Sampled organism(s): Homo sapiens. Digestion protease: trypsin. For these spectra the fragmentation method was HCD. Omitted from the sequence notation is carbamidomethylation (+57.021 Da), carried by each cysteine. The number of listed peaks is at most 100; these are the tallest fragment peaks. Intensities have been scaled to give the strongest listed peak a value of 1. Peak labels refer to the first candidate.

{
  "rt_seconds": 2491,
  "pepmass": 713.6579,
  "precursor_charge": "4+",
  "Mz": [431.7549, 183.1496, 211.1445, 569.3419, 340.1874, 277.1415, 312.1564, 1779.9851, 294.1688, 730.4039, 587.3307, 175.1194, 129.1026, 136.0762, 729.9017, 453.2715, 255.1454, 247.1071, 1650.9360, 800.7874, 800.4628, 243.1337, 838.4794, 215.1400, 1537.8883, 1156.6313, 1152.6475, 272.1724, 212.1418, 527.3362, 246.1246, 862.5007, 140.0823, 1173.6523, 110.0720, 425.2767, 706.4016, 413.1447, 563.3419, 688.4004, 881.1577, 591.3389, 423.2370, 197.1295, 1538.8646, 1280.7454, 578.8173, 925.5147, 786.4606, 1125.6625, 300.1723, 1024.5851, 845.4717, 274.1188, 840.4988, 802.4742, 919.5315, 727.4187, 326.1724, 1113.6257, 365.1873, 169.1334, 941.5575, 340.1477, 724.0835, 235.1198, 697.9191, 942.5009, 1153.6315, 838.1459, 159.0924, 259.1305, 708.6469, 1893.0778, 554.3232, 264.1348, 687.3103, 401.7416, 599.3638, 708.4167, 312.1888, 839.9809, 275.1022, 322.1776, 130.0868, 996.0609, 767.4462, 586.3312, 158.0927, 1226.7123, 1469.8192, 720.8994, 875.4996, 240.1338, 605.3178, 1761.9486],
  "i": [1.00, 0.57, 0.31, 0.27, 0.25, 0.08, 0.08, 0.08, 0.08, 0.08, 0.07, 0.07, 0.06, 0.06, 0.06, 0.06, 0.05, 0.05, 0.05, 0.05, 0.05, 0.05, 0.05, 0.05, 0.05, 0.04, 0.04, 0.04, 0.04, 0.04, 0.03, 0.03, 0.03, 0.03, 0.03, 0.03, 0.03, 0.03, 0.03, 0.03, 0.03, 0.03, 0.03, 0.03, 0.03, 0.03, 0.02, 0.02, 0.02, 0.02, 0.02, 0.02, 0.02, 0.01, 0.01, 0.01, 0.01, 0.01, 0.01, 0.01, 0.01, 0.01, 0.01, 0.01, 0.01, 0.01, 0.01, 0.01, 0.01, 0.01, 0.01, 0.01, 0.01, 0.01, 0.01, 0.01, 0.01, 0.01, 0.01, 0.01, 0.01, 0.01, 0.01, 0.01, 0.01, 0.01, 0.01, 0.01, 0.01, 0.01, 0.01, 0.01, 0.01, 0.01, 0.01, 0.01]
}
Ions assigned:
ion	m/z
immonium H	110.0720
y1-NH3+	158.0927
immonium W	159.0924
internal-VP-CO	169.1334
y1+	175.1194
a2+	183.1496
internal-VP	197.1295
b2+	211.1445
internal-LT	215.1400
internal-LE	243.1337
y2-NH3+	255.1454
y2+	272.1724
internal-HR	294.1688
internal-IW	300.1723
internal-PVD	312.1564
a3+	312.1888
b3-H2O+	322.1776
b3+	340.1874
y7-NH3++	423.2370
a4+	425.2767
y7++	431.7549
b4+	453.2715
internal-KIWV	527.3362
b5+	554.3232
y5+	569.3419
y10-NH3++	578.8173
y10++	587.3307
internal-PVDHR	605.3178
b12-H2O++	688.4004
y6-NH3+	708.4167
y12-H2O++	720.8994
y18+++	724.0835
y12++	729.9017
y12++ isotope	730.4039
y20+++	800.4628
y21+++	838.1459
b14++	839.9809
y7-NH3+	845.4717
y7+	862.5007
y22+++	881.1577
b8+	925.5147
b9+	1024.5851
b10+	1152.6475
y10-NH3+	1156.6313
y10+	1173.6523
b11+	1280.7454
Top candidate: PLELTQSRVQKIWVPVDHRPSLPR - 99%
PTMs: none
Elemental formula: C129H211N39O34
Intensity explained: 76%
From protein: 6-phosphofructo-2-kinase/fructose-2,6-bisphosphatase 3 (PFKFB3, Q16875)
Organism: Homo sapiens
Precursor neutral mass: 2850.602 Da
Order taken from the database: P1-L2, S7-R8, W13-V14, P15-D17, H18-R19, P20-L22